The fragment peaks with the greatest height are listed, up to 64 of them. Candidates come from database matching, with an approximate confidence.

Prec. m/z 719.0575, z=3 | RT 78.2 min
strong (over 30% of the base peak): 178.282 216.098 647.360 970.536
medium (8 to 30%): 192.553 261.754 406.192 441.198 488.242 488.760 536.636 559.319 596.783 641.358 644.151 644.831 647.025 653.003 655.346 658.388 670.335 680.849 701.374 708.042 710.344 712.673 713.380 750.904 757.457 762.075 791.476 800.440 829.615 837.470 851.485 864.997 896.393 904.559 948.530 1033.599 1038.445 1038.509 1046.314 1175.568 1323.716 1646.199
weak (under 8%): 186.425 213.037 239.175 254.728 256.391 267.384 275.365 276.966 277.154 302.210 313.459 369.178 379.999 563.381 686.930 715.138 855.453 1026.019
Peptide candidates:
- TNPDHSMLLLELFQQLKK	90%
Mods: none
Formula: C97H159N25O28S
Calculated mass: 2154.1507 Da
Mass error: -0.0 ppm
Share of listed intensity explained: 26%
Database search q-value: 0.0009
Source protein: Transcriptional regulator MtlR (mtlR, P96574)
Position in protein: 548-565
Precursor neutral mass: 2154.151 Da
Annotation:
b2+	216.098
y16+++	647.360
y11++	686.930
precursor-NH3+++	713.380
y6+	791.476
b8+	896.393
y7+	904.559
y16++	970.536
y8+	1033.599

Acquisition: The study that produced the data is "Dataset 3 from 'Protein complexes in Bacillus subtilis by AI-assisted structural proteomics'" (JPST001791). Organism: Bacillus subtilis subsp. subtilis str. 168. Sample details: strain: 168; material: cells, soluble proteome; treatment: in-cell crosslinking with DSSO; extract: crosslinked peptides enriched by cation exchange and size exclusion chromatography. Proteins were digested with trypsin. MS/MS acquired on Orbitrap Fusion Lumos.